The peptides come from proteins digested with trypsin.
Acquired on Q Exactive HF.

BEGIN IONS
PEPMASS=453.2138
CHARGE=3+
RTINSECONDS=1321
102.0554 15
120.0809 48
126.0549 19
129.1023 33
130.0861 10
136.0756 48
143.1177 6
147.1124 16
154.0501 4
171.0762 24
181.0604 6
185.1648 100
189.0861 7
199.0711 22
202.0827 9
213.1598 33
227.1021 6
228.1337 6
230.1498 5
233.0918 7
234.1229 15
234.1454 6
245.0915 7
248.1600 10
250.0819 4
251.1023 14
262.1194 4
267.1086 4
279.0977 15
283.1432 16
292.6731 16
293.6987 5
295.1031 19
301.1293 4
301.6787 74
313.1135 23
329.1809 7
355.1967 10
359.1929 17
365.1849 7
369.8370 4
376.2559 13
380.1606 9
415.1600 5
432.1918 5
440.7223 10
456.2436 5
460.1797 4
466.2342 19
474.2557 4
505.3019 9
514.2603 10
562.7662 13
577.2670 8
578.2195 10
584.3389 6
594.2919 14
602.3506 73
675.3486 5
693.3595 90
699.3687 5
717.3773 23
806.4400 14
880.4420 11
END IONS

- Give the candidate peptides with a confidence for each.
  ESNFYDPEKTK
Posterior probability: 99%

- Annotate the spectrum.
  - y1, 147.1124
- y2, 248.1600
- y3, 376.2559
- y4, 505.3019
- y5, 602.3506
- y5^2, 301.6787
- y6, 717.3773
- y6^2, 359.1929
- y7, 880.4420
- y7^2, 440.7223
- y8^2, 514.2603
- y1-H2O, 129.1023
- y1-NH3, 130.0861
- y2-H2O, 230.1498
- y5-H2O, 584.3389
- y5-H2O^2, 292.6731
- y6-H2O, 699.3687
- y9-NH3^2, 562.7662
- b2-H2O, 199.0711
- b3-H2O, 313.1135
- b4-H2O, 460.1797
- a1, 102.0554
- a2, 189.0861
- internal SN, 202.0827
- internal PE, 227.1021
- internal NF-CO, 234.1229
- internal YD-CO, 251.1023
- internal NF, 262.1194
- internal YD, 279.0977
- internal PEK, 355.1967
- internal PEKT, 456.2436
- immonium F, 120.0809
- immonium Y, 136.0756